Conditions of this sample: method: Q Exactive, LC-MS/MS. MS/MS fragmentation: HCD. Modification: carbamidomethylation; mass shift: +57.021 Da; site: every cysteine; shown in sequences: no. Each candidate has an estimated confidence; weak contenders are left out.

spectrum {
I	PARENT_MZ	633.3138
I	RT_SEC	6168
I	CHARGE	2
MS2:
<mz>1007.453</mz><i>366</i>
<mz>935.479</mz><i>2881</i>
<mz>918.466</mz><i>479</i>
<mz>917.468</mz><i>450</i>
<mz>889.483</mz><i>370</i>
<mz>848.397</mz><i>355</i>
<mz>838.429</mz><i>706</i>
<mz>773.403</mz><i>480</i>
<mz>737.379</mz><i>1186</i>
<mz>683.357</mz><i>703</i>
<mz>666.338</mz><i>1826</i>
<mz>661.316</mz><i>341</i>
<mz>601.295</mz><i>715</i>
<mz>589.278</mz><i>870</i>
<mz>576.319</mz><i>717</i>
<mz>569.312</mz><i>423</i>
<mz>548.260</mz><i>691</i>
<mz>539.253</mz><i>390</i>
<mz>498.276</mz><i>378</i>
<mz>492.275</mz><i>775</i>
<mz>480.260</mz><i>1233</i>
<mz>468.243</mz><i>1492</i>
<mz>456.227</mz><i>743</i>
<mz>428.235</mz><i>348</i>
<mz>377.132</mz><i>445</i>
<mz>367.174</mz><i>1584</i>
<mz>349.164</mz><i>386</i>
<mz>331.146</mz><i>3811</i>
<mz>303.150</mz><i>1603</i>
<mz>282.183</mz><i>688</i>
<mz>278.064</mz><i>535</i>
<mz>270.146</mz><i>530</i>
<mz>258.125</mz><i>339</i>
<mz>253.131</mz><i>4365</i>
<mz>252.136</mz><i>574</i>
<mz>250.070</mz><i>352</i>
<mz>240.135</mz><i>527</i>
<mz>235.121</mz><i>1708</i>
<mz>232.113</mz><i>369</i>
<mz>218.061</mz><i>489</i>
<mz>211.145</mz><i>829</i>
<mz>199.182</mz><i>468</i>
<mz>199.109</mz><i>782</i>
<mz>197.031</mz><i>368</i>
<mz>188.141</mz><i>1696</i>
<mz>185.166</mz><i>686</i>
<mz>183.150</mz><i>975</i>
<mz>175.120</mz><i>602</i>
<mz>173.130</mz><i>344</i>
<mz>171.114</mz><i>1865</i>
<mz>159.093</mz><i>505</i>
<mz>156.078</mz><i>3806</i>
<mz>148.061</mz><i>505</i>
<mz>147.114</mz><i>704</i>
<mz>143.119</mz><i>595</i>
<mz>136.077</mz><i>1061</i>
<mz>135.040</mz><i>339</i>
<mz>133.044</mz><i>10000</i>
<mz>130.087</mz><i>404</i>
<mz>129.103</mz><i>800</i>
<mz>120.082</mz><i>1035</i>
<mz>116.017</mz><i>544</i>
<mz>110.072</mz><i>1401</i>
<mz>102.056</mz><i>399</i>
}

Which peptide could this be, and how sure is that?
- LGCPTAWINPH	firm, 99%

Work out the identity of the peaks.
- 156.08: y1
- 253.13: y2
- 367.17: y3
- 480.26: y4
- 666.34: y5
- 737.38: y6
- 838.43: y7
- 935.48: y8
- 468.24: y8(2+)
- 548.26: y9(2+)
- 171.11: b2
- 331.15: b3
- 235.12: y2-18
- 349.16: y3-18
- 917.47: y8-18
- 539.25: y9-18(2+)
- 143.12: a2
- 303.15: a3
- 199.11: internal PT
- 218.06: internal GC
- 252.14: internal PTA-18
- 258.13: internal AW
- 270.15: internal PTA
- 456.23: internal PTAW
- 569.31: internal PTAWI
- 683.36: internal PTAWIN
- 110.07: imm H
- 133.04: imm C(cam)
- 159.09: imm W
- 918.47: y8-18 iso1

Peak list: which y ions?
y1, y2, y3, y4, y5, y6, y7, y8 and y9.

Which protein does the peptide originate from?
Long-chain fatty acid transport protein 5 (SLC27A5, Q9Y2P5), residues 197 to 207.